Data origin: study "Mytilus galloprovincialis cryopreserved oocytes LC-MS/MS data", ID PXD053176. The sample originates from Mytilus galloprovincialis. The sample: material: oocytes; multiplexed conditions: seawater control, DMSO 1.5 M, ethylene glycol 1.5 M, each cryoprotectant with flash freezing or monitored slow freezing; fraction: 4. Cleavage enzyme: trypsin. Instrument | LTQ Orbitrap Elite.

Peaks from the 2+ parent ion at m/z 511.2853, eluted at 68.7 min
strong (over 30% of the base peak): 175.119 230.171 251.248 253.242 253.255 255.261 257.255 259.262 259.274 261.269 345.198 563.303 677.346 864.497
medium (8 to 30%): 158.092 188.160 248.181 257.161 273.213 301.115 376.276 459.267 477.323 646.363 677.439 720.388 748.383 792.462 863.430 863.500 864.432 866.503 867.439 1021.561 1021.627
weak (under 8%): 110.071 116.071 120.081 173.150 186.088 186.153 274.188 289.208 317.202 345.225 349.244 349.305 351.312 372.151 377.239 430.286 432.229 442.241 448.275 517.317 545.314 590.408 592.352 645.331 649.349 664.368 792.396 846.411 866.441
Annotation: 175.119 is y1; 274.188 is y2; 345.225 is y3; 459.267 is y4; 645.331 is y6; 377.239 is b1; 448.275 is b2; 563.303 is b3; 677.346 is b4; 748.383 is b5; 158.092 is y1-NH3; 257.161 is y2-NH3; 442.241 is y4-NH3; 349.244 is a1; 649.349 is a4; 720.388 is a5; 1021.561 is p; 120.081 is immonium F; 230.171 is intact tag
Interpretation: [+229.1629]-FADNAVR - 0.99
Molecular formula: C42[13C]4H73N12[15N]O13
Backbone bonds with an ion: 6 of 6
Order taken from the database: none